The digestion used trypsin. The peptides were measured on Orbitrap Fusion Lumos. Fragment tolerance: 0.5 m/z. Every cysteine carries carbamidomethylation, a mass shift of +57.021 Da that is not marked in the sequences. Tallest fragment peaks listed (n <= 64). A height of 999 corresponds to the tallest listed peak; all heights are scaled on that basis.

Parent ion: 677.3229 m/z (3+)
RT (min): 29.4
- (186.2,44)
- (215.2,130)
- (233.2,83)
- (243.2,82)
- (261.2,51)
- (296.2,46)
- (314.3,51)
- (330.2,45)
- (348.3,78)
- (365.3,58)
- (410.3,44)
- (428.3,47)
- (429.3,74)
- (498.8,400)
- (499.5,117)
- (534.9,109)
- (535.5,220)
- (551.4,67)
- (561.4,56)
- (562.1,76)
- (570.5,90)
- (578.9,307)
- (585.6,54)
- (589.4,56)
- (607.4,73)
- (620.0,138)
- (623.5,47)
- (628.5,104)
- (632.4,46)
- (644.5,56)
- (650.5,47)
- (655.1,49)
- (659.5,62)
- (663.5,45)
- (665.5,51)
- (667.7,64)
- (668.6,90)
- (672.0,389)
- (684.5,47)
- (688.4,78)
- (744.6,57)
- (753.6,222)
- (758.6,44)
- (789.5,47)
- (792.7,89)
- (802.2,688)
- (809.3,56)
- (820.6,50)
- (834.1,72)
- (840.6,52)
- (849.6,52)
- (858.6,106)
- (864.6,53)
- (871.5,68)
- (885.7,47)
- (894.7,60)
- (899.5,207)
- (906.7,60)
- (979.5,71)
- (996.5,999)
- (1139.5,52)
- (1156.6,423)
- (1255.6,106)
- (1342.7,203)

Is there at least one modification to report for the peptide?
No modifications to list.

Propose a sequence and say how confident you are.
ELANPYSVCPPNHGFTAR (0.99)

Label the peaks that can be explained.
215.2 a2, 243.2 b2, 296.2 b3-H2O, 314.3 b3, 330.2 y3-NH3, 410.3 b4-H2O, 428.3 b4, 498.8 y9++, 551.4 y5, 578.9 y10++, 628.5 y11++, 672.0 y12++ or b12++, 753.6 y13++, 802.2 y14++, 858.6 y15++, 894.7 y16++, 899.5 y8, 979.5 y9-NH3, 996.5 y9, 1139.5 y10-NH3, 1156.6 y10, 1255.6 y11, 1342.7 y12 or b12

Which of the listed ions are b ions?
b2, b3 and b4.

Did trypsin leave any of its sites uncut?
Count: 0.

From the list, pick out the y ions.
y5, y8, y9, y10, y11, y13, y14, y15 and y16.